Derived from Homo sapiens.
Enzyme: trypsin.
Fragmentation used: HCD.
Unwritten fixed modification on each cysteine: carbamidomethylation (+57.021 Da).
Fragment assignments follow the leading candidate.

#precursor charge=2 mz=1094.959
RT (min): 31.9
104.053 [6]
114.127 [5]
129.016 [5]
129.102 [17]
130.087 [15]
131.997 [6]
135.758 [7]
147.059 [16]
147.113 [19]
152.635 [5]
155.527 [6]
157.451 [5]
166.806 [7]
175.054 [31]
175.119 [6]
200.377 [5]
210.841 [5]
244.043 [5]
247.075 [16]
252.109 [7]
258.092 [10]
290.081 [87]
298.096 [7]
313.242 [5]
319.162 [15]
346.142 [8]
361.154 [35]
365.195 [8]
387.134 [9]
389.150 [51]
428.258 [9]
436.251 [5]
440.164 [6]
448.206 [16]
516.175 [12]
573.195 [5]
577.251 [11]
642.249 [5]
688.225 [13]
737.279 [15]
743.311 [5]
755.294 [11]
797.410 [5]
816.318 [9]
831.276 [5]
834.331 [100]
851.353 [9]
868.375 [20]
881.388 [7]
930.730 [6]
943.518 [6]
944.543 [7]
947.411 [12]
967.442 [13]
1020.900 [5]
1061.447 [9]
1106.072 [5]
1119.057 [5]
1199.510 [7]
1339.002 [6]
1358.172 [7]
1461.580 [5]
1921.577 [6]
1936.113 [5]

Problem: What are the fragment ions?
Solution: y1 +K 147.113; y3 +GD 319.162; y4 +E 448.206; y5 +E 577.251; y6 +C 737.279; y7 +P 834.331; y8 +I 947.411; y15^2 851.353; b1 +(carb)-M 175.054; b2 +D 290.081; b3 +V 389.150; y1-H2O 129.102; y1-NH3 130.087; y7-H2O 816.318; a1 147.059; a3 361.154; int HN 252.109; int PC 258.092; int CH 298.096; int HNI 365.195; int PCE 387.134; int PCEE 516.175; int PCEEG 573.195; int PCEEGD 688.225; Imm-M 104.053

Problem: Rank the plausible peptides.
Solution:
1. (carb)-MDVVGTGQCHNIPCEEGDK, probability 99%

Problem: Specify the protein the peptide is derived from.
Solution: Gamma-interferon-inducible protein 16 (IFI16, Q16666), residues 343 to 361.

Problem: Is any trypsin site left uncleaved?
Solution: None present.